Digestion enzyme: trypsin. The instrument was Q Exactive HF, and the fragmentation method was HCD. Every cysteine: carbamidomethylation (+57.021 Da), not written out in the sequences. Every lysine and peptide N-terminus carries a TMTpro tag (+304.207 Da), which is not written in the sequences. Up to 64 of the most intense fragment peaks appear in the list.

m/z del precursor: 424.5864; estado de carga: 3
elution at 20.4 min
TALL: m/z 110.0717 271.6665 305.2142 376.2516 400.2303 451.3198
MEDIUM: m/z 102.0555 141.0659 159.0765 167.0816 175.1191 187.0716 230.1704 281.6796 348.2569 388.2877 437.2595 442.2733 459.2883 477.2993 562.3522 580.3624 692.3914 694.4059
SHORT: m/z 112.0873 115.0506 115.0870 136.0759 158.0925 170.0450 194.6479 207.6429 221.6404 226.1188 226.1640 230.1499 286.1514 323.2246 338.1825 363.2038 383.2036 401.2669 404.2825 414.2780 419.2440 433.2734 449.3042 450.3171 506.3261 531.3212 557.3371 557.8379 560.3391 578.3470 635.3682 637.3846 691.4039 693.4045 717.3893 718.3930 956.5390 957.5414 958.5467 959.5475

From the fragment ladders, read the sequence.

Given a precursor m/z of 424.5864 and a charge of 3+, the neutral mass equals 1270.737 Da.

The y series goes from the C-terminus, and its starting value is water plus a proton (19.018):
y1 451.3198: +432.3020 = K(+304.21)
y2 580.3624: +129.0426 = E
y3 637.3846: +57.0222 = G
y4 694.4059: +57.0213 = G
From the last y ion to the whole peptide (MH+): 577.34 = a gap (could be C(+57.02) + L/I, after taking off the terminal +304.21, in either order)

b series, reading in from the N-terminus, initial value a proton (1.007):
b1 376.2516: +375.2443 = A with the terminal +304.21
b2 477.2993: +101.0477 = T
b3 578.3470: +101.0477 = T
b4 635.3682: +57.0212 = G
b5 692.3914: +57.0232 = G
Delta mass, final b ion to full peptide (MH+ minus water): 561.34 = a gap (could be E + K(+304.21), in either order)

Peptide matched to the spectrum: ATTGGEK, computed mass 1270.738 Da.

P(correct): 0.99
Peak identities: [(451.3198, "y_1"), (226.1640, "y_1^2"), (580.3624, "y_2"), (637.3846, "y_3"), (694.4059, "y_4"), (376.2516, "b_1"), (477.2993, "b_2"), (578.3470, "b_3"), (635.3682, "b_4"), (692.3914, "b_5"), (562.3522, "y_2-H2O"), (281.6796, "y_2-H2O^2"), (459.2883, "b_2-H2O"), (560.3391, "b_3-H2O"), (348.2569, "a_1"), (449.3042, "a_2"), (102.0555, "Imm-E"), (305.2142, "intact tag")]